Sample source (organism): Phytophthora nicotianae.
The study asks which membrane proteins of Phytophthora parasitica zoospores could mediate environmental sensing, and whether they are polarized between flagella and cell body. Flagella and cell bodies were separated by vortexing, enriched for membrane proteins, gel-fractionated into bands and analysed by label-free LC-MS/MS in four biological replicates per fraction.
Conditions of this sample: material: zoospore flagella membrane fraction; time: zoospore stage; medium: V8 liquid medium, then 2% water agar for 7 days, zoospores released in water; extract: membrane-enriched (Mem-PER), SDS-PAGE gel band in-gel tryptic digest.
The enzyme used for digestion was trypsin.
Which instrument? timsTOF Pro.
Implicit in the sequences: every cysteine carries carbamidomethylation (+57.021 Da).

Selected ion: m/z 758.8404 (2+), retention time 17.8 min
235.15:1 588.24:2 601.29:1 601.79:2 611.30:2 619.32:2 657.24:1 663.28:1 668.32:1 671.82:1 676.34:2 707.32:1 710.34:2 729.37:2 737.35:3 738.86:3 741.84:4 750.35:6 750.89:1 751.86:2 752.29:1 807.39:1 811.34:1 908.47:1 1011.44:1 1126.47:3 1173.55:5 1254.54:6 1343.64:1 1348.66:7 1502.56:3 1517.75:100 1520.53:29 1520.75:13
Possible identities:
  YVQDGM[Oxidation]TPEDAFK | fairly confident
Monoisotopic mass: 1515.6552 Da | Mass error: +7.3 ppm | Bond coverage: 5 of 12 | From protein: Ketol-acid reductoisomerase, chloroplastic (AM587_10013571, W2GAZ3) | Residues: 278-290 | Neutral mass: 1515.666 Da | Order not shown by the fragments: Y1-V2, G5-M6, P8-K13
Marked peaks:
y7	807.39
y9	1011.44
y10	1126.47
y11	1254.54
b7	811.34
a2	235.15